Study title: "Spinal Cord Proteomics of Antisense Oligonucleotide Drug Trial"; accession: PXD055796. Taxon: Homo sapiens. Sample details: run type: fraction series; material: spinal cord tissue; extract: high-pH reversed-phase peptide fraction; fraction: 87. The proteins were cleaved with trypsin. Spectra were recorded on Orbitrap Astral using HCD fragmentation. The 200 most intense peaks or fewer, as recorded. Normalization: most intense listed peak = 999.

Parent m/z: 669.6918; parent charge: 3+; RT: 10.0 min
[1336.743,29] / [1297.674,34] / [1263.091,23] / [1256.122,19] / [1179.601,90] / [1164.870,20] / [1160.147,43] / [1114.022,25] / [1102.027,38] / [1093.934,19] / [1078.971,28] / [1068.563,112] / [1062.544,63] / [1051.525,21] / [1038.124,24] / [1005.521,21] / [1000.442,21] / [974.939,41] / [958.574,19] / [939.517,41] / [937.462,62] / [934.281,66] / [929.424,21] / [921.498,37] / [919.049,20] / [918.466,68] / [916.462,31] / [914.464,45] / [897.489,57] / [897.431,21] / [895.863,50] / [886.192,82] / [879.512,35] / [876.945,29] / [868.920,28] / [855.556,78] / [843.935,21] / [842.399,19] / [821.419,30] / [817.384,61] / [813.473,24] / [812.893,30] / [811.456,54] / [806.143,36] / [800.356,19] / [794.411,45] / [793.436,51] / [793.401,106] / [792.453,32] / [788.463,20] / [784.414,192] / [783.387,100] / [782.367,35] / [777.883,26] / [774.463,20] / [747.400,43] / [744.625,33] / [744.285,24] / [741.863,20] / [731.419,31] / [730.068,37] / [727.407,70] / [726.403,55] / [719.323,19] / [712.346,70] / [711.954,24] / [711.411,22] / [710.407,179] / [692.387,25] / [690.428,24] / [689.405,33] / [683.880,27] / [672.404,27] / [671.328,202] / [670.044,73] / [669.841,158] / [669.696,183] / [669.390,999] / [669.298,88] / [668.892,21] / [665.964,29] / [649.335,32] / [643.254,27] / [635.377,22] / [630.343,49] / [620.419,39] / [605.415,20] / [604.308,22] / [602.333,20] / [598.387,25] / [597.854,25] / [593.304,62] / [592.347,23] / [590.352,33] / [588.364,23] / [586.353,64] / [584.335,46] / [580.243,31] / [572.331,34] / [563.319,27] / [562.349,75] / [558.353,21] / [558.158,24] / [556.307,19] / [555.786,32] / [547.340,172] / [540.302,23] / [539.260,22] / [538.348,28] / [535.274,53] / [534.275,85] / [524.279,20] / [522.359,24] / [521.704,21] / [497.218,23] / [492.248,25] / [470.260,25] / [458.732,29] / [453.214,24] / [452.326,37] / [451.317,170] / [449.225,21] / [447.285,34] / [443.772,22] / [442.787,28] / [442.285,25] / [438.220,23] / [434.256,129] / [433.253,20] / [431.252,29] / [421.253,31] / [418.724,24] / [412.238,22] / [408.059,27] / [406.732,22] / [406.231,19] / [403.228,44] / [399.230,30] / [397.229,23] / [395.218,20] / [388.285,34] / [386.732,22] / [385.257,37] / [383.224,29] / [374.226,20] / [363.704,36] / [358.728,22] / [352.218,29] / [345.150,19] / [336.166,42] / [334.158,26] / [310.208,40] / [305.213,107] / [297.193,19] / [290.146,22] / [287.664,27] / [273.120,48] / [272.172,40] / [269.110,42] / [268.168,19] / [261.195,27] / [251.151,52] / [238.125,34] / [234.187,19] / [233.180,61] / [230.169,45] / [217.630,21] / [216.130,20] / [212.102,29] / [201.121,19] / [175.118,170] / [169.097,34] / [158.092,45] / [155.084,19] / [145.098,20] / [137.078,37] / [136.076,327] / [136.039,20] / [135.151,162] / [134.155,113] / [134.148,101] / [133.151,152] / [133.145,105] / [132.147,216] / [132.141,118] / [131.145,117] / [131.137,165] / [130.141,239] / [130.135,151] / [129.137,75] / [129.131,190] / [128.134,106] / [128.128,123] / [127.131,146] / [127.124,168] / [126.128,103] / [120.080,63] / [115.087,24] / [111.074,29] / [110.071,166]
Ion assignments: 175.118 -> y1 +R; 290.146 -> y2 +D; 403.228 -> y3 +L; 534.275 -> y4 +M; 671.328 -> y5 +H; 336.166 -> y5 2+; 784.414 -> y6 +L; 897.489 -> y7 +I; 1068.563 -> y9 +NG; 1297.674 -> y11 +TQ; 649.335 -> y11 2+; 434.256 -> b1 +(tmtpro)-E; 547.340 -> b2 +L; 710.407 -> b3 +Y; 811.456 -> b4 +T; 939.517 -> b5 +Q; 1336.743 -> b9; 158.092 -> y1-NH3; 273.120 -> y2-NH3; 1051.525 -> y9-NH3; 1179.601 -> y10-NH3; 692.387 -> b3-H2O; 793.436 -> b4-H2O; 921.498 -> b5-H2O; 669.696 -> precursor 3+; 251.151 -> internal-LH; 421.253 -> internal-GILH; 497.218 -> internal-HMLD; 110.071 -> H immonium; 136.076 -> Y immonium; 305.213 -> cleaved tag; 126.128 -> reporter ion; 127.124 -> reporter ion; 127.131 -> reporter ion; 128.128 -> reporter ion; 128.134 -> reporter ion; 129.131 -> reporter ion; 129.137 -> reporter ion; 130.135 -> reporter ion; 130.141 -> reporter ion; 131.137 -> reporter ion; 131.145 -> reporter ion; 132.141 -> reporter ion; 132.147 -> reporter ion; 133.145 -> reporter ion; 133.151 -> reporter ion; 134.148 -> reporter ion; 134.155 -> reporter ion; 135.151 -> reporter ion; 111.074 -> H immonium isotope; 137.078 -> Y immonium isotope; 535.274 -> y4 isotope; 711.411 -> b3 isotope
Putative peptide: (tmtpro)-ELYTQNGILHMLDR [high]
Elemental formula: C82[13C]7H144N22[15N]2O26S
Theoretical neutral mass: 2006.0580 Da
Intensity explained: 47%
Backbone bonds with an ion: 12 of 13
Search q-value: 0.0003
Protein match: RNA polymerase II subunit A C-terminal domain phosphatase SSU72 (SSU72, Q9NP77)
Location: 74-87
Species: Homo sapiens
Measured neutral mass: 2006.054 Da